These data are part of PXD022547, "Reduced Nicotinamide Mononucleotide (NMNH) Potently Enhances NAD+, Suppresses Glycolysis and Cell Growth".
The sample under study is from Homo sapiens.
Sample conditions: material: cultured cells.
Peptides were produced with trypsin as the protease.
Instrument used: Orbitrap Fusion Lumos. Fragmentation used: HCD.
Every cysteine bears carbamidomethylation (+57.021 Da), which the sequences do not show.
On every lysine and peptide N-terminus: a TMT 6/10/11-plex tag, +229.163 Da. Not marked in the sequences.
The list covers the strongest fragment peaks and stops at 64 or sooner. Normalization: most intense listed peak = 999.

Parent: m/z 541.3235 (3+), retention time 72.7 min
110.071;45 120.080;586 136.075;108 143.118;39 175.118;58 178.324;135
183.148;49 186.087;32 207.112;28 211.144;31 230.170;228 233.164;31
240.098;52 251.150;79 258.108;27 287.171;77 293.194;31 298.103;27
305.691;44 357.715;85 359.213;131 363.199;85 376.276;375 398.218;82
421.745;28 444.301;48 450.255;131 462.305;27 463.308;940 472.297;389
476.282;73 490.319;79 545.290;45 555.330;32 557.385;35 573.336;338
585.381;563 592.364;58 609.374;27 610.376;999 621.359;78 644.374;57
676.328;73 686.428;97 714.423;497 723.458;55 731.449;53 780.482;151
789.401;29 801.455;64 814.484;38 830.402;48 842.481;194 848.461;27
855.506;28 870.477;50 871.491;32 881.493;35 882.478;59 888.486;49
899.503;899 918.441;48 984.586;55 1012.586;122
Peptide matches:
1. EILEQGLFSK, 0.99
Formula: C69[13C]8H126N14[15N]2O21
Monoisotopic mass: 1620.9493 Da
Precursor error: -0.4 ppm
Matched intensity: 74%
Bond coverage: 9 of 9
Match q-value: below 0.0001
Source protein: Protein HTATIP2 (HTATIP2, Q9BUP3)
Location: 37-46
Precursor neutral mass: 1620.949 Da
Peak annotations: 120.080 imm(F) | 186.087 int(QG) | 230.170 cleaved tag | 240.098 int(EQ-H2O) | 258.108 int(EQ) | 305.691 y3++ | 359.213 b1 | 376.276 y1 | 444.301 a2 | 463.308 y2 | 472.297 b2 | 557.385 a3 | 585.381 b3 | 592.364 y3-H2O | 610.376 y3 | 686.428 a4 | 714.423 b4 | 723.458 y4 | 780.482 y5 | 814.484 a5 | 842.481 b5 | 881.493 b6-H2O | 882.478 b6-NH3 | 899.503 b6 | 984.586 a7 | 1012.586 b7